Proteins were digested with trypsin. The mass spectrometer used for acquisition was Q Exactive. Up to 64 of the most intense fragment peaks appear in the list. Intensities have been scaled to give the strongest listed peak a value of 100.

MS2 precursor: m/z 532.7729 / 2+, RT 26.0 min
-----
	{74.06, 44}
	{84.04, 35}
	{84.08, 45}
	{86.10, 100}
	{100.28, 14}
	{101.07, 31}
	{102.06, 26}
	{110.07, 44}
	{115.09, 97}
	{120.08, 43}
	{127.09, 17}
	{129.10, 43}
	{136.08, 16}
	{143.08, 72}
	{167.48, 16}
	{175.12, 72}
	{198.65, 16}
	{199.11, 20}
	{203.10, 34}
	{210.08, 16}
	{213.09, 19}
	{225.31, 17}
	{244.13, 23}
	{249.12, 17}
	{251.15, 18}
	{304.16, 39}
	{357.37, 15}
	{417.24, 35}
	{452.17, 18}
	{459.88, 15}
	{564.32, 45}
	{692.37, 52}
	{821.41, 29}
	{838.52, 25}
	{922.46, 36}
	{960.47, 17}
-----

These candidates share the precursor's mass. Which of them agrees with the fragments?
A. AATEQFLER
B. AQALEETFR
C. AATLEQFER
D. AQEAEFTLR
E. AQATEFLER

AATEQFLER, option A.

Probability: 99%
Peak assignments:
- 175.12: y1
- 304.16: y2
- 417.24: y3
- 564.32: y4
- 692.37: y5
- 821.41: y6
- 922.46: y7
- 143.08: b2
- 244.13: b3
- 115.09: a2
- 74.06: immonium T
- 84.04: immonium E-H2O
- 86.10: immonium L/I
- 101.07: immonium Q
- 102.06: immonium E
- 120.08: immonium F